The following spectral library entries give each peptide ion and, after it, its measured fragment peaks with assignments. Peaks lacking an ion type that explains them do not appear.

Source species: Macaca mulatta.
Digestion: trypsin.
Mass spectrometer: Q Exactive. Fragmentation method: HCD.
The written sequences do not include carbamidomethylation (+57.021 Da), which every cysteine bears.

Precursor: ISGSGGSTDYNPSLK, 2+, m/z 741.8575
pic 136.076 / 999 [immonium Y]
pic 147.113 / 122 [y1]
pic 173.128 / 115 [a2]
pic 201.123 / 134 [b2]
pic 240.134 / 34 [b3-H2O]
pic 444.282 / 144 [y4]
pic 721.385 / 49 [y6]
pic 836.411 / 52 [y7]
pic 937.457 / 55 [y8]
pic 1024.488 / 56 [y9]
pic 1138.520 / 64 [y11]
Certainty: confident

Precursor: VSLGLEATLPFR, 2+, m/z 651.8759
pic 120.081 / 828 [immonium F]
pic 143.118 / 108 [LG-CO internal]
pic 169.097 / 133 [b2-H2O]
pic 171.113 / 148 [LG internal]
pic 175.119 / 554 [y1]
pic 187.107 / 413 [b2]
pic 258.145 / 160 [SLG internal]
pic 419.239 / 264 [y3]
pic 532.323 / 160 [y4]
pic 633.362 / 127 [y5]
pic 704.404 / 459 [y6]
pic 833.451 / 999 [y7]
pic 1003.547 / 697 [y9]
Certainty: confident

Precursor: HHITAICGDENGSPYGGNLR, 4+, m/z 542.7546
pic 102.055 / 60 [immonium E]
pic 110.072 / 135 [immonium H]
pic 133.043 / 315 [immonium C(cam)]
pic 136.076 / 128 [immonium Y]
pic 172.072 / 55 [NG internal]
pic 173.056 / 60 [GD internal]
pic 175.119 / 95 [y1]
pic 218.059 / 57 [CG internal]
pic 226.082 / 56 [EN-H2O internal]
pic 229.092 / 34 [GGN internal]
pic 233.128 / 296 [PY-CO internal]
pic 236.128 / 41 [b4-H2O++]
pic 244.092 / 42 [EN internal]
pic 245.076 / 40 [DE internal]
pic 261.123 / 70 [PY internal]
pic 271.645 / 56 [b5-H2O++]
pic 275.125 / 317 [b2]
pic 280.649 / 44 [b5++]
pic 288.202 / 37 [y2]
pic 333.086 / 203 [CGD internal]
pic 337.192 / 32 [b6++]
pic 370.199 / 91 [b3-H2O]
pic 388.210 / 101 [b3]
pic 388.706 / 647 [y7++]
pic 417.207 / 46 [b7++]
pic 423.233 / 37 [HITA internal]
pic 459.267 / 104 [y4]
pic 462.129 / 76 [CGDE internal]
pic 471.245 / 88 [b4-H2O]
pic 489.256 / 67 [b4]
pic 503.233 / 75 [b9++]
pic 516.289 / 812 [y5]
pic 532.299 / 61 [a5]
pic 560.294 / 541 [b5]
pic 567.755 / 47 [b10++]
pic 645.382 / 67 [a6]
pic 653.286 / 155 [b12++]
pic 655.363 / 39 [b6-H2O]
pic 673.377 / 408 [b6]
pic 679.353 / 526 [y6]
pic 687.792 / 45 [b13-H2O++]
pic 759.377 / 41 [y7-NH3]
pic 776.404 / 999 [y7]
pic 833.411 / 49 [b7]
pic 863.434 / 47 [y8]
pic 920.464 / 60 [y9]
pic 1005.456 / 37 [b9]
Certainty: confident